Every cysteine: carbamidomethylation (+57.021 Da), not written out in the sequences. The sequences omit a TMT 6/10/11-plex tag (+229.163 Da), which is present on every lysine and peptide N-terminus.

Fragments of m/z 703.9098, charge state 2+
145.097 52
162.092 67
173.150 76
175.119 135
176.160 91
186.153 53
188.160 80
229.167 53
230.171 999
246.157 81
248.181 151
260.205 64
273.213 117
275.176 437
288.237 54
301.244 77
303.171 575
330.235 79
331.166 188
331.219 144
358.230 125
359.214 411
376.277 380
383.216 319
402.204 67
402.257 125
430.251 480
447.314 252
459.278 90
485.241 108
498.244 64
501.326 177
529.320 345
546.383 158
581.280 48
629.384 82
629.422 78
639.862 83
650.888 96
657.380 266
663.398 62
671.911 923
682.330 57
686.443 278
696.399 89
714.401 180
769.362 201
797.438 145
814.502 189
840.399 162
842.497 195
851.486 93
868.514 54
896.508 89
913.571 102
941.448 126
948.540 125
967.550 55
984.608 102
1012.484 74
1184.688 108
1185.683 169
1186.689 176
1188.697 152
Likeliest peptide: EAVQGM(+15.99)VAK
Estimated confidence: secure, 99%
Modified residues: oxidation on M6
Chemical formula: C55[13C]8H109N13[15N]2O18S
Monoisotopic mass: 1405.8005 Da
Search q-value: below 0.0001
Protein's organism: Mus musculus
Neutral mass: 1405.805 Da
Residues the ladder does not order: none
What each peak is:
376.277,y1
447.314,y2
546.383,y3
359.214,b1
430.251,b2
529.320,b3
657.380,b4
714.401,b5
629.422,y4-CH4SO
686.443,y5-CH4SO
814.502,y6-CH4SO
913.571,y7-CH4SO
984.608,y8-CH4SO
797.438,b6-CH4SO
896.508,b7-CH4SO
967.550,b8-CH4SO
331.219,a1
402.257,a2
501.326,a3
629.384,a4
671.911,precursor-CH4SO++
230.171,tag ion

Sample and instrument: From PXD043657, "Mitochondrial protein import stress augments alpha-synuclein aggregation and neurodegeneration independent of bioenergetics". The sample was prepared from Mus musculus. Conditions of this sample: material: spinal cord, Triton X-100 insoluble fraction; extract: 0.5% Triton X-100 insoluble fraction. Proteins were cut into peptides with trypsin. Data were collected on Orbitrap Fusion Lumos.